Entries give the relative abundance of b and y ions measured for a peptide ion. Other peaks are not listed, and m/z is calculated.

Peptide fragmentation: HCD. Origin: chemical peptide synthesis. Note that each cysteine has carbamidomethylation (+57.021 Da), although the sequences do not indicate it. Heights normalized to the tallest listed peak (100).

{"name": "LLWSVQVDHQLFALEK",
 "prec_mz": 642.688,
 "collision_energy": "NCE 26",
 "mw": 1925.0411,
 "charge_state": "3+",
 "peaks": [[850.44,100,"y14^2"],[757.40,33,"y13^2"],[227.18,16,"b2"],[713.89,9,"y12^2"],[906.99,9,"y15^2"],[664.35,7,"y11^2"],[600.32,3,"y10^2"],[1100.57,3,"y9"],[147.11,2,"y1"],[389.24,2,"y3"],[607.34,2,"y5"],[985.55,2,"y8"],[1199.64,2,"y10"],[276.16,1,"y2"],[413.25,1,"b3"],[460.28,1,"y4"],[720.43,1,"y6"],[848.49,1,"y7"]]}

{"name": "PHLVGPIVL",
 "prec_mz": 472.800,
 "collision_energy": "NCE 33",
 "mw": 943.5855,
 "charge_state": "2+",
 "peaks": [[714.43,100,"b7"],[504.29,69,"b5"],[235.12,44,"b2"],[231.17,32,"y2"],[132.10,29,"y1"],[447.27,27,"b4"],[301.18,26,"b6^2"],[348.20,23,"b3"],[601.35,14,"b6"],[813.50,14,"b8"],[357.72,1,"b7^2"]]}

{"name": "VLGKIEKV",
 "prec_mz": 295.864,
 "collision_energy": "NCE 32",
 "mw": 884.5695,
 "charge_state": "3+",
 "peaks": [[246.18,100,"y2"],[375.22,45,"y3"],[488.31,44,"y4"],[673.42,38,"y6"],[118.09,31,"y1"],[337.22,18,"y6^2"],[616.40,9,"y5"],[270.18,8,"b3"],[308.71,6,"y5^2"],[213.16,5,"b2"],[393.76,2,"y7^2"]]}